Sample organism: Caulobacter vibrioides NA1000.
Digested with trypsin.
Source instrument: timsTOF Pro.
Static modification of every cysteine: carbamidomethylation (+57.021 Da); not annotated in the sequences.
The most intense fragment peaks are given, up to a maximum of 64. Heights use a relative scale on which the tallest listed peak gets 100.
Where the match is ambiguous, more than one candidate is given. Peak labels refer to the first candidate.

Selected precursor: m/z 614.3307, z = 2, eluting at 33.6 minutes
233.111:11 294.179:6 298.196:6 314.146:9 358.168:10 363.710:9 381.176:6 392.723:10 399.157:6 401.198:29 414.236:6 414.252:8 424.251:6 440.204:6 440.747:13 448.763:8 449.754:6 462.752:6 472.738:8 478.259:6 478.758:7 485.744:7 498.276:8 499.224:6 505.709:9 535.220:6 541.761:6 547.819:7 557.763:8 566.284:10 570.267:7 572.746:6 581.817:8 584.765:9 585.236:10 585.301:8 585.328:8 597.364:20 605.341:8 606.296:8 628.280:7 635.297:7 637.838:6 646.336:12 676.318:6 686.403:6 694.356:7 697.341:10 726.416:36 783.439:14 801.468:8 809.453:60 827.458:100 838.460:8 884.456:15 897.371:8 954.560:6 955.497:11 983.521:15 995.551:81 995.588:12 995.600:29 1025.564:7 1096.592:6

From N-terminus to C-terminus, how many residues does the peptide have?
Peptide length = 11 residues.

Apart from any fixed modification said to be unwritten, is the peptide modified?
No modification to report.

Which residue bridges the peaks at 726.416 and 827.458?
Gap: 101.042 | Match: threonine (T) | Residue mass: 101.048

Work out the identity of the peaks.
mz,ion
233.111,y2
401.198,y4
597.364,b5
726.416,b6
363.710,b6++
827.458,b7
414.236,b7++
995.551,b9
498.276,b9++
547.819,b10++
809.453,b7-H2O

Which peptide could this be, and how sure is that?
1. RLDLVETPAVD, probability 95%